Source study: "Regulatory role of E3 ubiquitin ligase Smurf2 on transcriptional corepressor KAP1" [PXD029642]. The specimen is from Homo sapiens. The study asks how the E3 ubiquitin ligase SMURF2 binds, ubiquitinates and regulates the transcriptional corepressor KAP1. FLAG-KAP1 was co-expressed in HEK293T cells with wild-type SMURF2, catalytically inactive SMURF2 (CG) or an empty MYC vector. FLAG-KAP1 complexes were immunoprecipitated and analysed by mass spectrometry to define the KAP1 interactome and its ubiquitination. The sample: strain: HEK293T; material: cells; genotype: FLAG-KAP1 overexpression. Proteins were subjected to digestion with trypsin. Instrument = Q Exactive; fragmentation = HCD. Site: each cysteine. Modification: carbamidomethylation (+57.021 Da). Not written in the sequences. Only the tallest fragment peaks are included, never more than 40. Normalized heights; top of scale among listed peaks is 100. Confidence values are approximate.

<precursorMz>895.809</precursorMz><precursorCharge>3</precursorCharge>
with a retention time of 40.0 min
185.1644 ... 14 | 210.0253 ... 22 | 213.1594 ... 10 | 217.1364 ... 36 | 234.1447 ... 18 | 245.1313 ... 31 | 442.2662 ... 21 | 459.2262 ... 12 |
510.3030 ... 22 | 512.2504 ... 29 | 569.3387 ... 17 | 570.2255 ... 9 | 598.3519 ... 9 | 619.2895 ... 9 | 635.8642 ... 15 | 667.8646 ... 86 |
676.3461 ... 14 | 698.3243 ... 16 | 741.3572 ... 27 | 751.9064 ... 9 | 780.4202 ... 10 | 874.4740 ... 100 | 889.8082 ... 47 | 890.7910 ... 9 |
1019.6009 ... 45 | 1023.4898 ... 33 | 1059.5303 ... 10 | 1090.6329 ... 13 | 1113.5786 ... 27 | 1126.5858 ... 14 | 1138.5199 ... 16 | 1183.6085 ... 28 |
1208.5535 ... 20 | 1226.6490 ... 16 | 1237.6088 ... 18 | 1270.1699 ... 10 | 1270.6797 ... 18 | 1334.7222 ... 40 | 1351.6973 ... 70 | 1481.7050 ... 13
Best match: IVAERPGTNSTGPAPM[Oxidation]APPRAPGPLSK [fairly confident, 90%]
Modified residues: oxidation on M16
Chemical formula: C116H193N35O36S
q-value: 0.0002
From protein: Transcription intermediary factor 1-beta (TRIM28, Q13263)
Organism: Homo sapiens
Observed mass: 2684.405 Da
Order taken from the database: I1-V2, A3-R5, P6-T11, P13-A14, P15-M16, P18-A21, P22-L25
Peak assignments: 185.1644 a2, 213.1594 b2, 234.1447 y2, 510.3030 y10²⁺, 569.3387 b5, 598.3519 y6, 635.8642 y13-CH4SO²⁺, 667.8646 y13²⁺, 676.3461 b14²⁺, 751.9064 y15²⁺, 780.4202 y16²⁺, 874.4740 p-CH4SO³⁺, 889.8082 p-H2O³⁺, 1019.6009 y10, 1090.6329 y11, 1126.5858 b11, 1183.6085 b12, 1226.6490 b25²⁺, 1270.1699 b26²⁺, 1270.6797 b26²⁺ M+1, 1334.7222 y13, 1351.6973 b14